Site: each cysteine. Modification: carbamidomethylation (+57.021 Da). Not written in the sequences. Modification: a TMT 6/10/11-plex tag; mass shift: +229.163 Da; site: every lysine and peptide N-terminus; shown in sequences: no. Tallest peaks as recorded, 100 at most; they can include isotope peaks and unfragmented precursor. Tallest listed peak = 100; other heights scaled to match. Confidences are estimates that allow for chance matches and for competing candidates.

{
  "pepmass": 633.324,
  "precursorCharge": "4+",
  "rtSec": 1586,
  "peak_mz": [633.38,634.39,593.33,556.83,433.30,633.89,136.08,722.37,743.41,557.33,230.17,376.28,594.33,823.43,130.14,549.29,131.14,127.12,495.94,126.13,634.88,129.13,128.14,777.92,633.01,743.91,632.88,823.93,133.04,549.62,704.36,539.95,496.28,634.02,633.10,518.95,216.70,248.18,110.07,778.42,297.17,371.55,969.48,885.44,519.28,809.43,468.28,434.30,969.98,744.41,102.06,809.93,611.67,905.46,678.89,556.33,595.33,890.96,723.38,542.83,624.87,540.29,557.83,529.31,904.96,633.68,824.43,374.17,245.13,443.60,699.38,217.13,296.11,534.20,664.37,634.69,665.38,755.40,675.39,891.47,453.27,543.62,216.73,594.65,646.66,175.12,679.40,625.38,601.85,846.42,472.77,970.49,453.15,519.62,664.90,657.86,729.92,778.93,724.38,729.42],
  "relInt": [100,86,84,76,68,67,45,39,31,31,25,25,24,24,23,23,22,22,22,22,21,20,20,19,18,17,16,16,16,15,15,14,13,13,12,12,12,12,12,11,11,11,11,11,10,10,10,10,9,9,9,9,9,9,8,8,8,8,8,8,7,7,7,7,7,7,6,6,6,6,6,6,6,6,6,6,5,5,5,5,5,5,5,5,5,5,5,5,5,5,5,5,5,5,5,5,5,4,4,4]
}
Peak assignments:
mz,ion
376.28,y1 +K
433.30,y2 +G
593.33,y3 +C
297.17,y3++
722.37,y4 +E
885.44,y5 +Y
468.28,b2 +TH
755.40,b5 +TGE
556.83,b6++ +K
371.55,b6+++
678.89,b8++ +PF
743.41,b9++ +E
495.94,b9+++
823.43,b10++ +C
549.29,b10+++
904.96,b11++ +Y
969.48,b12++ +E
646.66,b12+++
704.36,y4-H2O
217.13,internal PF-CO
245.13,internal PF
374.17,internal PFE
453.15,internal ECY
534.20,internal PFEC
102.06,E immonium
110.07,H immonium
133.04,C(cam) immonium
136.08,Y immonium
230.17,whole tag
126.13,reporter
127.12,reporter
128.14,reporter
129.13,reporter
130.14,reporter
131.14,reporter
434.30,y2 M+1
496.28,b9+++ M+1
549.62,b10+++ M+1
557.33,b6++ M+1
557.83,b6++ M+2
594.33,y3 M+1
595.33,y3 M+2
723.38,y4 M+1
724.38,y4 M+2
743.91,b9++ M+1
744.41,b9++ M+2
823.93,b10++ M+1
824.43,b10++ M+2
905.46,b11++ M+1
969.98,b12++ M+1
970.49,b12++ M+2
Top candidate: THTGEKPFECYECGK
Certainty: 99%
Close rivals: none
Theoretical neutral mass: 2529.2601 Da
Intensity explained: 60%
Precursor neutral mass: 2529.267 Da
Order not fixed by the main ion series: T1-H2, T3-E5, P7-F8

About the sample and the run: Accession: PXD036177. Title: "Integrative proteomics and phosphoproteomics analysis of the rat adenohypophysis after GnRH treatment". The sample under study is from Rattus norvegicus. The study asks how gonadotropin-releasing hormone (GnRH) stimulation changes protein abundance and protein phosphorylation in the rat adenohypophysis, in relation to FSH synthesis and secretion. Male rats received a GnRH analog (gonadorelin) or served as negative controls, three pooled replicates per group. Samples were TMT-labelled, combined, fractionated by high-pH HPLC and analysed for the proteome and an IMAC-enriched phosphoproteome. The digesting enzyme was trypsin. Fragmentation was carried out by HCD, with Q Exactive HF as the instrument.